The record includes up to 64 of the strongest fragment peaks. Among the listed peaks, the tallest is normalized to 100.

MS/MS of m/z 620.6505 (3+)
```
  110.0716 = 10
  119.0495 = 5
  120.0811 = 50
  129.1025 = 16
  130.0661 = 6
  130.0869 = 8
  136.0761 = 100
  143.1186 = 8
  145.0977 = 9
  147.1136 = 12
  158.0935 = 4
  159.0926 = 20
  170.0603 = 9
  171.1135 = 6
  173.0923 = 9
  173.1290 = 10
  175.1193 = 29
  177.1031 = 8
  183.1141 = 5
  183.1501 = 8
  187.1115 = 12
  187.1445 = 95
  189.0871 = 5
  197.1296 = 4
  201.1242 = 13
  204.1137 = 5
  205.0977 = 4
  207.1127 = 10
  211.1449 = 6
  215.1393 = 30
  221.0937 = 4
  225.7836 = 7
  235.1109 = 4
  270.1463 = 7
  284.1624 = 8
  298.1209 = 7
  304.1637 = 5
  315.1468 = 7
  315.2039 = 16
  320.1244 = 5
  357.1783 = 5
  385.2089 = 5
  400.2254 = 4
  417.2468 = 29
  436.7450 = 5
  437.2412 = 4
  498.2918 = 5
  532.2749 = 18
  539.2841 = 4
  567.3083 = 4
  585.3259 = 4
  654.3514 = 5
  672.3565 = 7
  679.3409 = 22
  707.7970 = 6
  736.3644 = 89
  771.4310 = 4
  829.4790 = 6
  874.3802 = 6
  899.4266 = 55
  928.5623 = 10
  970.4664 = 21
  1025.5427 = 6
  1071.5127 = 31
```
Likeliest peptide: TLTSLSSVTAYGFDLER
Reliability: 99%
Modifications: none; Formula: C82H130N20O29; Monoisotopic mass: 1858.9313 Da; Mass error: -0.9 ppm; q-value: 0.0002; Observed mass: 1858.930 Da; Stretches of unproven order: T1-L2, T3-V8
Fragment assignments:
136.0761	imm(Y)
187.1445	a2
736.3644	y6
899.4266	y7
120.0811	imm(F)
1071.5127	y9
215.1393	b2
175.1193	y1
417.2468	y3
679.3409	y5
970.4664	y8
532.2749	y4
201.1242	internal SL
173.1290	internal SL-CO
173.0923	internal TA
145.0977	internal TA-CO
177.1031	internal GF-CO
672.3565	b7-H2O
385.2089	b4-H2O
320.1244	internal GFD
498.2918	b5-H2O
304.1637	y2
183.1141	internal SL-H2O
189.0871	internal TS
158.0935	y1-NH3
771.4310	b8-H2O
585.3259	b6-H2O
197.1296	b2-H2O
221.0937	internal YG
205.0977	internal GF

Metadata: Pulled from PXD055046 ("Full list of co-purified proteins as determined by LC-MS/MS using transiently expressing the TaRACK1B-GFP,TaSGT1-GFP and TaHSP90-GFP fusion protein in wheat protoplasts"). This one is from Triticum aestivum. Recorded for this sample: material: protoplasts; genotype: transient expression of TaSGT1-GFP; treatment: bait TaSGT1-GFP; time: 16 h after transfection; extract: immunoprecipitation eluate. Proteolysis: trypsin. Spectra were acquired by HCD fragmentation.